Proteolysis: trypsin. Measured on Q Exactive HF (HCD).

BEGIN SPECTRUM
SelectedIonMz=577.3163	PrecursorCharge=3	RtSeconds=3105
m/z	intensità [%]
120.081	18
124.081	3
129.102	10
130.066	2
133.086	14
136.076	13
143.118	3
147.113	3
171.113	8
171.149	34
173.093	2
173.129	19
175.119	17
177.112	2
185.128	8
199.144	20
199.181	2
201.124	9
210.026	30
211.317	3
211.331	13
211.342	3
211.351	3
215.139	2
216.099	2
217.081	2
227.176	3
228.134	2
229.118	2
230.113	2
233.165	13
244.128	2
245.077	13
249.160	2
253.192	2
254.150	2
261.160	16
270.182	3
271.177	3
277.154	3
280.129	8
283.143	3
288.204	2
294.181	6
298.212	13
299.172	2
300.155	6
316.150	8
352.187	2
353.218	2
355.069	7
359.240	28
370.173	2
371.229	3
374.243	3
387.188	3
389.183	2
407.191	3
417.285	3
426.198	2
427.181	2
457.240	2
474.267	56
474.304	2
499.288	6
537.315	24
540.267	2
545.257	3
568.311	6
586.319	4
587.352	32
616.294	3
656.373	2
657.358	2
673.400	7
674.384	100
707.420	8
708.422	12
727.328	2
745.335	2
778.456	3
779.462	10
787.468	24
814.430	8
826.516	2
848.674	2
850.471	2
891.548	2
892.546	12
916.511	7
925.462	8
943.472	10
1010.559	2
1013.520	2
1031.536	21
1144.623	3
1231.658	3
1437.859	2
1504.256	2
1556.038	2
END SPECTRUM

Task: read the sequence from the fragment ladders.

A neutral mass of 1728.927 Da follows from the precursor at m/z 577.3163 with charge 3+.

y ladder from the C-terminus, baseline water + proton = 19.018:
y1 175.119: +156.101 = R
y2 288.204: +113.085 = L/I
y3 359.240: +71.036 = A
y4 474.267: +115.027 = maybe D
y5 587.352: +113.085 = L/I
y6 674.384: +87.032 = S
y7 787.468: +113.084 = L/I
y8 916.511: +129.043 = E
y9 1031.536: +115.025 = D
y10 1144.623: +113.087 = L/I
y11 1231.658: +87.035 = S
The gap from the last y ion to the whole peptide (MH+) is 498.28, which corresponds to a stretch that the mass alone does not identify

We read the b series from the N-terminus, starting from a proton (1.007):
b2 199.144: +198.137 = maybe V + V
b3 270.182: +71.038 = A
b4 371.229: +101.047 = T
b5 499.288: +128.059 = Q
b6 586.319: +87.031 = S
b8 814.430: +228.111 = perhaps D + L/I, or E + V, or M + P (order unknown)
b9 943.472: +129.042 = E

What the steps support is <gap 198.137>ATQSLDELSL<gap 115.027>ALR; they leave the rest open. Each L may be isoleucine.

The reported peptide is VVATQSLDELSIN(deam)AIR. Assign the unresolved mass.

198.137: VV, 198.137 by calculation
115.027: N(deam), 115.027 by calculation
The whole peptide comes to 1728.926 Da, against 1728.927 measured.

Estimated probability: 99%
Fragment ions: 143.12 VA-CO internal | 171.11 VA internal | 171.15 a(2) | 173.09 AT internal | 173.13 SL-CO internal | 175.12 y(1) | 185.13 AI internal | 199.14 b(2) | 201.12 SL internal | 216.10 QS internal | 217.08 DE-CO internal | 229.12 LD internal | 230.11 TQ internal | 245.08 DE internal | 270.18 b(3) | 271.18 y(2)-NH3 | 288.20 y(2) | 294.18 y(5)++ | 300.16 IN(deam)A internal | 316.15 SLD internal | 353.22 b(4)-H2O | 359.24 y(3) | 371.23 b(4) | 387.19 SIN(deam)A internal | 457.24 y(4)-NH3 | 474.27 y(4) | 499.29 b(5) | 568.31 b(6)-H2O | 586.32 b(6) | 587.35 y(5) | 656.37 y(6)-H2O | 657.36 y(6)-NH3 | 674.38 y(6) | 787.47 y(7) | 814.43 b(8) | 916.51 y(8) | 925.46 b(9)-H2O | 943.47 b(9) | 1013.52 y(9)-H2O | 1031.54 y(9) | 1144.62 y(10) | 1231.66 y(11)